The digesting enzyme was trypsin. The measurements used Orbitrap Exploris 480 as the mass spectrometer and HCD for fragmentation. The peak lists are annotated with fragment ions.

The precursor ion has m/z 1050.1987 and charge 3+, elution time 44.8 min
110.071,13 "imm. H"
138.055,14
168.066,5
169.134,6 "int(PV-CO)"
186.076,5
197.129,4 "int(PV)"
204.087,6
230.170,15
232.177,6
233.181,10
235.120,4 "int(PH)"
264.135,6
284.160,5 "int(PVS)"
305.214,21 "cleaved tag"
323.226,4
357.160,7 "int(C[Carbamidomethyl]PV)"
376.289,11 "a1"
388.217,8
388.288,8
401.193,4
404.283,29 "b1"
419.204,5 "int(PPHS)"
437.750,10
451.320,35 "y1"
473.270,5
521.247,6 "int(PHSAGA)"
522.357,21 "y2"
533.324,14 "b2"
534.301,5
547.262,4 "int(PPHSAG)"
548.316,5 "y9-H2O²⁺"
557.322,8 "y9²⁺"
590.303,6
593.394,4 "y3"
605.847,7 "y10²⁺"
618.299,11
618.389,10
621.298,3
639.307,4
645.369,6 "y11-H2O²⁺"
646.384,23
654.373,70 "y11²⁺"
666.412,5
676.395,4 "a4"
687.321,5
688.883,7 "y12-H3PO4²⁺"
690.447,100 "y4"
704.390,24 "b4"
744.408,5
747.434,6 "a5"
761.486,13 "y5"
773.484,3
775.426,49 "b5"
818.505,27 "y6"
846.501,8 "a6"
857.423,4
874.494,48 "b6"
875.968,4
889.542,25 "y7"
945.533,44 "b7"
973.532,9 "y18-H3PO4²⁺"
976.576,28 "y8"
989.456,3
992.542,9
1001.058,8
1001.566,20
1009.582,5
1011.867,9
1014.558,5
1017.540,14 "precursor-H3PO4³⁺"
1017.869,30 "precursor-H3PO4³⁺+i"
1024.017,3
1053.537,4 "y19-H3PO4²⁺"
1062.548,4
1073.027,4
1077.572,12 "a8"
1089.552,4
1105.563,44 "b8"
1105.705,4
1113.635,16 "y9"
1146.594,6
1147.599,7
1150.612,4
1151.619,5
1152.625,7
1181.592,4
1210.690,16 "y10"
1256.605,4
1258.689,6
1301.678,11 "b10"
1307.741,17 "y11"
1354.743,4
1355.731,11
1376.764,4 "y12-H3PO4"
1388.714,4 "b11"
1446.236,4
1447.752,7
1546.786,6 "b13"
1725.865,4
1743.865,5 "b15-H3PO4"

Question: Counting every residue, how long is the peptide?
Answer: 26 residues long.

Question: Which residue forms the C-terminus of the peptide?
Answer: K, lysine.

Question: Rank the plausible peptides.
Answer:
1. [TMTpro]-VEGNAVAC[Carbamidomethyl]PVSSAQS[Phospho]PPHSAGAPAAK[TMTpro] (prob. 99%)

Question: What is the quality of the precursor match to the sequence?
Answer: The error is +2.3 ppm relative to the theoretical m/z of 1050.1963.

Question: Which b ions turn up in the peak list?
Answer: b1, b2, b4, b5, b6, b7, b8, b10, b11 and b13.

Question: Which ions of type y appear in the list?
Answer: y1, y2, y3, y4, y5, y6, y7, y8, y9, y10 and y11.